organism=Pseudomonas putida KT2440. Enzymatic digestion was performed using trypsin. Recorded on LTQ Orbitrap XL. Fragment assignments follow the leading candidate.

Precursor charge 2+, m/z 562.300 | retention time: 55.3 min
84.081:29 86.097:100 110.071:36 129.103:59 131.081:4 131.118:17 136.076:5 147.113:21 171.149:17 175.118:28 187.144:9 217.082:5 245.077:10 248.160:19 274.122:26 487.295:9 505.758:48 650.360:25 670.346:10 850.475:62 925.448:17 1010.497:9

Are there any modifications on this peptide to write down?
Yes, the peptide bears carbamidomethylation on C2.

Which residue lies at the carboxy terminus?
It is arginine (R).

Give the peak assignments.
175.118 y1, 487.295 y4, 650.360 y5, 850.475 y7, 1010.497 y8, 505.758 y8^2, 274.122 b2, 84.081 imm(K-NH3), 86.097 imm(L/I), 136.076 imm(Y)

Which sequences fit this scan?
1. IC[Carbamidomethyl]SIYKSPR (firm, 99%)

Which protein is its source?
YcgL domain-containing protein PP_4590 (PP_4590, Q88E76), residues 4 to 12.